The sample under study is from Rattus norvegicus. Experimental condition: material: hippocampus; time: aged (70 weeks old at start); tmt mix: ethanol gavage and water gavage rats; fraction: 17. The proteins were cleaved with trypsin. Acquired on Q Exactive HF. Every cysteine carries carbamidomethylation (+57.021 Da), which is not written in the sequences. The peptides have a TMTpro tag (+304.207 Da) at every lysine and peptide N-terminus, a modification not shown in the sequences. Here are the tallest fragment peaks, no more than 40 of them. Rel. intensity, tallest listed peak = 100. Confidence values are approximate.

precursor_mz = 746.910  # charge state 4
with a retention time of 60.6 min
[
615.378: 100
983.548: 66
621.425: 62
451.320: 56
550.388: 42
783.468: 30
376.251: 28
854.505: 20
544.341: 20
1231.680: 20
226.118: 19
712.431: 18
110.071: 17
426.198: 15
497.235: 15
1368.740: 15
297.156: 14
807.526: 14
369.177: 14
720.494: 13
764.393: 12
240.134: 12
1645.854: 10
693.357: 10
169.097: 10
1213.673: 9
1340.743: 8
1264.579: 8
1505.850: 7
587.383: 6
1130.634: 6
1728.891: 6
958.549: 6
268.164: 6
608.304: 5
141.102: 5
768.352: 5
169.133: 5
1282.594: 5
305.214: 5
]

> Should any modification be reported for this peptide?
No reportable modification.

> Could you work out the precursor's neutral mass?
That works out to 2983.611 Da: (m/z − 1.00728) × 4.

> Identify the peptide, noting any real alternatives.
APAAPAAEPQAEAPVASSEQSVAVK - 99%

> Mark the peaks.
y1: 451.320
y2: 550.388
y3: 621.425
y4: 720.494
y5: 807.526
y12: 1505.850
b1: 376.251
b3: 544.341
b4: 615.378
b5: 712.431
b6: 783.468
b7: 854.505
b8: 983.548
a4: 587.383
int. PA-28: 141.102
int. PA: 169.097
int. PQ: 226.118
int. PAA: 240.134
int. APV: 268.164
int. PQA: 297.156
int. PAAE: 369.177
int. AEPQ: 426.198
int. PQAEA: 497.235
tag ion: 305.214

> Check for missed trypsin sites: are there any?
The peptide contains none.

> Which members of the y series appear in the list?
y1, y2, y3, y4, y5 and y12.

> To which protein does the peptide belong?
Brain acid soluble protein 1 (Basp1, Q05175), residues 195 to 219.